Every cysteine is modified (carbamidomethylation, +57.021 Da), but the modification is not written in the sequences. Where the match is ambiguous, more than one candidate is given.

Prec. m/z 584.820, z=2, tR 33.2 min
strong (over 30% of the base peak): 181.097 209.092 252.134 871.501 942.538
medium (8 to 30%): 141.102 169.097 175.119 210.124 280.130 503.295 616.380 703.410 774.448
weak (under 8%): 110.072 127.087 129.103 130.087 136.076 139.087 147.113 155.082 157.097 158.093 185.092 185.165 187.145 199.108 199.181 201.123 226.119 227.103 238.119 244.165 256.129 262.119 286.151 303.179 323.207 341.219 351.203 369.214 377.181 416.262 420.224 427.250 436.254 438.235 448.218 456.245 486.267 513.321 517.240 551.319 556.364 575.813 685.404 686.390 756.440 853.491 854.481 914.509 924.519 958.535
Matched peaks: 141.10 -> int PA-28; 158.09 -> y1-17; 169.10 -> int PA; 175.12 -> y1; 199.11 -> a2; 201.12 -> int SL; 209.09 -> b2-18; 227.10 -> b2; 238.12 -> int PAS-18; 256.13 -> int PAS; 280.13 -> b3-18; 286.15 -> y2-17; 303.18 -> y2; 369.21 -> int PASL; 377.18 -> b4-18; 416.26 -> y3; 427.25 -> y8-18^2; 436.25 -> y8^2; 448.22 -> b5-18; 456.25 -> int PASLS; 486.27 -> y4-17; 503.30 -> y4; 575.81 -> prec-18^2; 616.38 -> y5; 685.40 -> y6-18; 686.39 -> y6-17; 703.41 -> y6; 756.44 -> y7-18; 774.45 -> y7; 853.49 -> y8-18; 854.48 -> y8-17; 871.50 -> y8; 924.52 -> y9-18; 942.54 -> y9
Best candidate: [Acetyl]-SPAPASLSLQR
Estimated probability: 99%
Explained intensity: 71%
Species: Homo sapiens
Measured neutral mass: 1167.625 Da
Stretches of unproven order: S1-P2

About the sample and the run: The sample analysed here came from Homo sapiens. Digestion enzyme: trypsin. Ion dissociation was performed by HCD.